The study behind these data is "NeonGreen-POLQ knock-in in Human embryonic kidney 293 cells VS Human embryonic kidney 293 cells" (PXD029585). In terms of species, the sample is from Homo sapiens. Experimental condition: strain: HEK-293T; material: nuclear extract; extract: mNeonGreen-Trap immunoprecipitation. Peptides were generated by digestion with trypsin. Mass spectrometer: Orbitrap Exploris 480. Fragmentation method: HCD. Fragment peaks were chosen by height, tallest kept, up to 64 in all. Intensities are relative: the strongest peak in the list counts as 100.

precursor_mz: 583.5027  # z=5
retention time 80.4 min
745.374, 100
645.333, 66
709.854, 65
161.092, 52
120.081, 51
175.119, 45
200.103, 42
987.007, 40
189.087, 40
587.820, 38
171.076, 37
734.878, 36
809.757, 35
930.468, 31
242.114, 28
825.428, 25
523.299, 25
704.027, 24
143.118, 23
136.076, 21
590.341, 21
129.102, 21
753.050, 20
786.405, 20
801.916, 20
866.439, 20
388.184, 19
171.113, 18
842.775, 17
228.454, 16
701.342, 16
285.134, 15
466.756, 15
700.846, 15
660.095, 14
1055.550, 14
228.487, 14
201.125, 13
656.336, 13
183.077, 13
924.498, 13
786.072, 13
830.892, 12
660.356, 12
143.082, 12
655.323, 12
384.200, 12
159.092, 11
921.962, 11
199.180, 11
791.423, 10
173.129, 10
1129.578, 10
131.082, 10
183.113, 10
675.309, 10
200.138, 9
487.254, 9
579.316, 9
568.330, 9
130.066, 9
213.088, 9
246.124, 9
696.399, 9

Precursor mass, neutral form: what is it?
Neutral mass: 2912.477 Da; formula: (m/z − 1.00728) × 5.

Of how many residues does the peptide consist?
A total of 25 residues.

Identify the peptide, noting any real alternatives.
TSAQVAVFHLQEIAEDELARDWTKR - 99%

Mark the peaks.
120.081 immonium F | 143.118 int. VA-CO | 159.092 immonium W | 161.092 a2 | 171.076 b2-H2O | 171.113 int. VA | 175.119 y1 | 189.087 b2 | 200.103 int. AQ | 242.114 b3-H2O | 285.134 int. FH | 384.200 int. VFH | 388.184 b4 | 466.756 y7++ | 487.254 b5 | 523.299 y8++ | 587.820 y9++ | 590.341 y4 | 645.333 y10++ | 656.336 b12++ | 700.846 y11-H2O++ | 701.342 y11-NH3++ | 704.027 y17+++ | 709.854 y11++ | 745.374 y12++ | 753.050 y18+++ | 786.072 y19+++ | 786.405 y19+++ isotope | 801.916 y13++ | 809.757 y20+++ | 842.775 y21+++ | 866.439 y14++ | 930.468 y15++ | 987.007 y16++

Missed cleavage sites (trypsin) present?
After R20 and K24; 2 in total.

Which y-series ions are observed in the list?
y1, y4, y7, y8, y9, y10, y11, y12, y13, y14, y15, y16, y17, y18, y19, y20 and y21.